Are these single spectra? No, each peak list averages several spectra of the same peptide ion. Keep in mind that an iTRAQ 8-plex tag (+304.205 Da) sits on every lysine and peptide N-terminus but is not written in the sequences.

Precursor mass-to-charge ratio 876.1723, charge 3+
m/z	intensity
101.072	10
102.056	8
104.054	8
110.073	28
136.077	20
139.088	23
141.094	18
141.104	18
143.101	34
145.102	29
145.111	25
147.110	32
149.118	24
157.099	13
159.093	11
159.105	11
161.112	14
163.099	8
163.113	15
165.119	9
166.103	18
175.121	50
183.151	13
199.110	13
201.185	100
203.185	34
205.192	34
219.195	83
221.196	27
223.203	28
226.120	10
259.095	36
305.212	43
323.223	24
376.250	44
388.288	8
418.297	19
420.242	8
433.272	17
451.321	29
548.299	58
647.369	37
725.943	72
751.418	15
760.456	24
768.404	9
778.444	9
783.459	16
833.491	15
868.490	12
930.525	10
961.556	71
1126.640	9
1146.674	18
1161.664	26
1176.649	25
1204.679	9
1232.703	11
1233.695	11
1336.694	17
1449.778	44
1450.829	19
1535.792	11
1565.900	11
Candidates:
1) AGDVITSLN[Deamidated]GKPISSFAALR - 99%
Calculated monoisotopic mass: 2625.4951 Da
Cleavages seen: 11 of 19
Species: Escherichia coli
Order taken from the database: T6-L8, P12-I13, S14-L19
Peaks accounted for:
725.943: y11^2
961.556: y9
548.299: b3
175.121: y1
376.250: b1
305.212: tag ion
647.369: b4
1161.664: b18-17^2
1176.649: b9
760.456: b5
433.272: b2
783.459: y12^2
751.418: y7
833.491: b11^2
1233.695: b10
1565.900: y12
930.525: b7-18

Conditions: Biological source: Escherichia coli. The method of fragmentation was HCD.